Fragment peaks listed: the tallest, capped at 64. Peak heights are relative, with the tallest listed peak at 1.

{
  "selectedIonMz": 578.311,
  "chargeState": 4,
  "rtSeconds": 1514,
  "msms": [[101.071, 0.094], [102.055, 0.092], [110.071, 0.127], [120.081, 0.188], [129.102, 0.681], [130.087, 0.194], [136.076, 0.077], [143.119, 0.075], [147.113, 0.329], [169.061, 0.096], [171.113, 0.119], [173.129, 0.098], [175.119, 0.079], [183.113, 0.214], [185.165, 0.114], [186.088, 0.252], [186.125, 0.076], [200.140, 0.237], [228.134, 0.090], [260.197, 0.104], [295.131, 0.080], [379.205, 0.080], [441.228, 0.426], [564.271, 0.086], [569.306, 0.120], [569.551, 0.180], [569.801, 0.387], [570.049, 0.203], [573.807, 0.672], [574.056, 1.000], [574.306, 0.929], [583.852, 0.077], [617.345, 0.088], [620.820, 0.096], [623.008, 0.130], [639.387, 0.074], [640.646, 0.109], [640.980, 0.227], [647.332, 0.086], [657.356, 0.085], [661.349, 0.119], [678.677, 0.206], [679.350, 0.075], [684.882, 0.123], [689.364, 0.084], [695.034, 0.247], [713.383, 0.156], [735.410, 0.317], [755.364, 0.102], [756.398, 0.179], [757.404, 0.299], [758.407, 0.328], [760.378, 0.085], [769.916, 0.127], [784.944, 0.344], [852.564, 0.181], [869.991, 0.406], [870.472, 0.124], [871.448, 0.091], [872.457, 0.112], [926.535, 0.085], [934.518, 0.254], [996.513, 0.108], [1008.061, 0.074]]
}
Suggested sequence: QVTDKAELGKLMNENHELLK
Conf.: 99%
Modified residues: none
Calculated mass: 2309.2049 Da
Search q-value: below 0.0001
Species: Methanococcus maripaludis
Observed mass: 2309.215 Da
Fragment matches:
101.071 → a1
102.055 → E immonium
110.071 → H immonium
129.102 → y1-H2O
130.087 → y1-NH3
147.113 → y1
200.140 → a2
228.134 → b2
260.197 → y2
564.271 → y9(2+)
573.807 → p-H2O(4+)
574.056 → p-NH3(4+)
574.306 → p-NH3(4+) isotope
620.820 → y10(2+)
623.008 → y16(3+)
639.387 → y5
661.349 → y17(3+)
695.034 → y18(3+)
713.383 → y12(2+)
735.410 → y6-H2O
755.364 → b7-NH3
769.916 → y13(2+)
996.513 → y8

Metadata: Species listed for the study: Nitratidesulfovibrio vulgaris str. Hildenborough and Methanococcus maripaludis S2. Conditions of this sample: treatment: monoculture; material: whole cells; medium: CCMA medium, anaerobic, 37 °C; time: stationary phase. Digested with trypsin. Acquisition details: instrument Orbitrap Exploris 480, fragmentation HCD.